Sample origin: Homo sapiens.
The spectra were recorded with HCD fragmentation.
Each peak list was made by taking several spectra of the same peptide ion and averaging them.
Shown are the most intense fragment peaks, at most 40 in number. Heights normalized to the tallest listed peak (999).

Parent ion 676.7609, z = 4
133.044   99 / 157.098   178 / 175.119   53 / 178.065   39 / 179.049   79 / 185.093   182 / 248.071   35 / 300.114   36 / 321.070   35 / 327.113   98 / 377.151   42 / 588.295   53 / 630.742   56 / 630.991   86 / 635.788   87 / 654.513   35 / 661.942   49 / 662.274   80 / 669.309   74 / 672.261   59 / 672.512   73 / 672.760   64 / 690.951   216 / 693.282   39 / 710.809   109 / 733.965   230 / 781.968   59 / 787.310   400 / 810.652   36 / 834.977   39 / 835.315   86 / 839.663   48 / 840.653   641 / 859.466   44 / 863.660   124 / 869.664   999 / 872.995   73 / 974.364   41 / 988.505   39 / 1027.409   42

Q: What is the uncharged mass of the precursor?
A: Multiplying (m/z − 1.00728) by 4 gives a neutral mass of 2703.014 Da.

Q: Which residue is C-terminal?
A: Arginine (R)

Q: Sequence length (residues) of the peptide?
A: 21 residues in total.

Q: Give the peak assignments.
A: 175.119 (y1 +R), 588.295 (y5), 710.809 (y11++), 661.942 (y15+++), 690.951 (y16+++ +S), 733.965 (y17+++ +E), 787.310 (y18+++ +C(+57.02)), 840.653 (y19+++ +C(+57.02)), 630.742 (y19++++), 869.664 (y20+++ +S), 185.093 (b2 +PS), 1027.409 (y16-NH3++), 327.113 (b3-H2O), 157.098 (a2), 672.261 (precursor-H2O++++), 672.512 (precursor-NH3++++), 248.071 (internal SC(+57.02)), 321.070 (internal C(+57.02)C(+57.02)), 133.044 (C(cam) immonium), 630.991 (y19++++ isotope), 662.274 (y15+++ isotope), 672.760 (precursor-NH3++++ isotope)

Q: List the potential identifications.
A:
1. PSC(+57.02)C(+57.02)ESSC(+57.02)C(+57.02)RPC(+57.02)C(+57.02)C(+57.02)VRPVC(+57.02)GR	confident